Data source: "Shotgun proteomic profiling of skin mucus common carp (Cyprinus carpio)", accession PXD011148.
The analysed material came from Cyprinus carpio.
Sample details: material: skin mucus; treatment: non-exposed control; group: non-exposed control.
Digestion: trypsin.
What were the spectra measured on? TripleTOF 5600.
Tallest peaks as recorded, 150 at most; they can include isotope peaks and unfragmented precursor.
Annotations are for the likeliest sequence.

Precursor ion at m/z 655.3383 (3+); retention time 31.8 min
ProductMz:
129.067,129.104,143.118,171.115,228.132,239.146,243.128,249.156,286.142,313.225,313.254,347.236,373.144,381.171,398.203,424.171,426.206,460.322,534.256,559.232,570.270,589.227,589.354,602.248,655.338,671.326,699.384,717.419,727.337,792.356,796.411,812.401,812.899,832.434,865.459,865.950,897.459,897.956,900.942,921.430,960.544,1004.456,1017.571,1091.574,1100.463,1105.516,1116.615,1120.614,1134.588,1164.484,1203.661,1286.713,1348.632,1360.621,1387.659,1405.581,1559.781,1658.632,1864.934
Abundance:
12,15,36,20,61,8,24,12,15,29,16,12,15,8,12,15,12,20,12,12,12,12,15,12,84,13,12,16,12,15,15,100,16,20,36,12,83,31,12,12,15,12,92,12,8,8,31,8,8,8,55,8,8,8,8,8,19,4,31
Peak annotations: y3 = 347.236, y4 = 460.322, y5 = 589.354, y6 = 717.419, y7 = 832.434, y8 = 960.544, y9 = 1017.571, y10 = 1116.615, y11 = 1203.661, y15^2 = 812.401, y17^2 = 897.459, y18 = 1864.934, b2 = 171.115, b3 = 228.132, b11 = 1004.456, y1-H2O = 129.104, y17-CH4SO^2 = 865.459, b18-NH3^2 = 900.942, a2 = 143.118, precursor^3 = 655.338, AG internal = 129.067, IGD internal = 286.142, y15^2 iso1 = 812.899, y17^2 iso1 = 897.956
Rank 1: VAGIGDTM[+15.9949]SVGKDQEITVK (very high)
Mods: oxidation on M8 | Calculated monoisotopic mass: 1962.9932 Da | Explained intensity: 67% | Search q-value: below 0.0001 | Order not shown by the fragments: G5-M8, T17-K19